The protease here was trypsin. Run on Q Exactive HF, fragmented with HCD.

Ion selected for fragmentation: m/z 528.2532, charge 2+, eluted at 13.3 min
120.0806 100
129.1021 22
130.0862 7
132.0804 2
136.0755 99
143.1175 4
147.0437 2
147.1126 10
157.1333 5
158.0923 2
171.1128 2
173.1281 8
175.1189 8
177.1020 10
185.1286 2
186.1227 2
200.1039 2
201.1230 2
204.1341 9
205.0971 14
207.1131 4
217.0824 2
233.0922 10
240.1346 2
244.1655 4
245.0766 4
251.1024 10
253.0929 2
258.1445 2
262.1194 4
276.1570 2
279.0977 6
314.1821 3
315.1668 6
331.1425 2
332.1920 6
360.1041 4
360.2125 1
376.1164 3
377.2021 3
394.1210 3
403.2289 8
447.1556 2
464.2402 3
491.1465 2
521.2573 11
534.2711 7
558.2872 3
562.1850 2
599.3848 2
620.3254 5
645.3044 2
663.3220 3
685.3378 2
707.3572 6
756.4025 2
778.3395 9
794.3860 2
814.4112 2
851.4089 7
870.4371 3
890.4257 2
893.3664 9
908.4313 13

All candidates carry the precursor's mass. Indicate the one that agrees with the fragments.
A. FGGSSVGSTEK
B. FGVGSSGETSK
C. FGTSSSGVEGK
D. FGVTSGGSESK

A - FGGSSVGSTEK.

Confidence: 99%
Ions assigned: F immonium (120.0806) | y1-H2O (129.1021) | b2 (205.0971) | y10 (908.4313) | y5 (521.2573) | y1 (147.1126) | a2 (177.1020) | y1-NH3 (130.0862) | y9 (851.4089) | y7 (707.3572) | y6 (620.3254) | b3 (262.1194) | y3 (377.2021) | y4 (464.2402) | y8 (794.3860) | y2-H2O (258.1445) | b4-H2O (331.1425) | y10-H2O (890.4257) | y2 (276.1570)